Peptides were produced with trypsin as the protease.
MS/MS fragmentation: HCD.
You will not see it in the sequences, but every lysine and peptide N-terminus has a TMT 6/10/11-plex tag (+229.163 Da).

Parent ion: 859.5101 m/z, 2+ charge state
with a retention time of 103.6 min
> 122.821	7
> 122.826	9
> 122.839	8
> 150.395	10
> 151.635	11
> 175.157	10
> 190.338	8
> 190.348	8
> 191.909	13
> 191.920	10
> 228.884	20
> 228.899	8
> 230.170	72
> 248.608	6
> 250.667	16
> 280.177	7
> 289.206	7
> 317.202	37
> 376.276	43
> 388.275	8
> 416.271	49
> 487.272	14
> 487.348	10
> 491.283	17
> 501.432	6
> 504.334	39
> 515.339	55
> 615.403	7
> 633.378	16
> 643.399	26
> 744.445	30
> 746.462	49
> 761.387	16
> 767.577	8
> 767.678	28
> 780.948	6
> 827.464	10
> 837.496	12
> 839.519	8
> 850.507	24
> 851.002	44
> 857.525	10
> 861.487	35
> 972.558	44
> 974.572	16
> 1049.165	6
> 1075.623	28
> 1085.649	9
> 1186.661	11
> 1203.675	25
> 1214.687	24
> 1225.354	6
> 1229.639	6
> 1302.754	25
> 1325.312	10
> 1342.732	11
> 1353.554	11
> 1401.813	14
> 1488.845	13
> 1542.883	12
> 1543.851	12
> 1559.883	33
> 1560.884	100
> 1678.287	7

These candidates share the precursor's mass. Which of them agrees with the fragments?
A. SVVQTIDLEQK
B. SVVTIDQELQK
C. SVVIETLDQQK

A = SVVQTIDLEQK. Totals of matched b and y ions: 20 for A, 12 for B and 10 for C.

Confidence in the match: confident
Peak assignments: 230.170 is intact tag, 289.206 is a_1+, 317.202 is b_1+, 376.276 is y_1+, 388.275 is a_2+, 416.271 is b_2+, 487.348 is a_3+, 504.334 is y_2+, 515.339 is b_3+, 615.403 is a_4+, 633.378 is y_3+, 643.399 is b_4+, 744.445 is b_5+, 746.462 is y_4+, 839.519 is b_6-H2O+, 850.507 is prec-H2O++, 851.002 is prec-NH3++, 857.525 is b_6+, 861.487 is y_5+, 972.558 is b_7+, 974.572 is y_6+, 1075.623 is y_7+, 1085.649 is b_8+, 1186.661 is y_8-NH3+, 1203.675 is y_8+, 1214.687 is b_9+, 1302.754 is y_9+, 1342.732 is b_10+, 1401.813 is y_10+